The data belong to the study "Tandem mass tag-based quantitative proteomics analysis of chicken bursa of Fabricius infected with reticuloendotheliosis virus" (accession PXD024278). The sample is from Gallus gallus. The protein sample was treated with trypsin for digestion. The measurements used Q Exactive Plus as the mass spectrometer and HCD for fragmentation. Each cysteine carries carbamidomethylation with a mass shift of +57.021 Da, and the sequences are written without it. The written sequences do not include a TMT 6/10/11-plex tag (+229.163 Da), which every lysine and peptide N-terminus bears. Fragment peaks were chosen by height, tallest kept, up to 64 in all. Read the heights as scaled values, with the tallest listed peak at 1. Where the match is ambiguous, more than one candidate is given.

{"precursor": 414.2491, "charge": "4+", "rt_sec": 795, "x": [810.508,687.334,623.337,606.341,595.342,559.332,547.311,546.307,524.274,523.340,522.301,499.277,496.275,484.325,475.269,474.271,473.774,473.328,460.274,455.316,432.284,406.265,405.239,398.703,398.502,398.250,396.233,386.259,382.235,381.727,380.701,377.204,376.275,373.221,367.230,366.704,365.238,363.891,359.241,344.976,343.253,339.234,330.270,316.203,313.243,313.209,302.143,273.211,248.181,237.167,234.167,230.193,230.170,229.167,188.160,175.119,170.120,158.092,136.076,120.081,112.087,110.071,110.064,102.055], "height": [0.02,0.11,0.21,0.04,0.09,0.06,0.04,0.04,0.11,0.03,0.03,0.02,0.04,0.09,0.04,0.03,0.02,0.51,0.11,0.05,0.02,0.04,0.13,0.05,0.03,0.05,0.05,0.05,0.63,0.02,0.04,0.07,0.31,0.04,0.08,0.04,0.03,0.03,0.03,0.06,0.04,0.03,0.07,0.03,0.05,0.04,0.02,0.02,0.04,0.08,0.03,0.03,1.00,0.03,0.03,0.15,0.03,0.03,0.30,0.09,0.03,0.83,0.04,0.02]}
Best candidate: M[Oxidation]FYHKPK (98%)
Molecular formula: C70[13C]12H127N14[15N]3O16S
Monoisotopic mass: 1652.9681 Da
Matched intensity: 61%
Backbone bonds with an ion: 5 of 6
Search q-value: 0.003
Residues whose order the peaks leave open: H4-K5
Annotated peaks: y1 +K 376.275, y2 +P 473.328, y2++ 237.167, y4++ +HK 484.325, b1 +M[Oxidation] 377.204, b2 +F 524.274, b3 +Y 687.334, y2-H2O 455.316, b2-CH4SO 460.274, b3-CH4SO 623.337, a2 496.275, precursor-CH4SO++++ 398.250, immonium H 110.071, immonium F 120.081, immonium Y 136.076, tag ion 230.170, precursor-CH4SO++++ M+1 398.502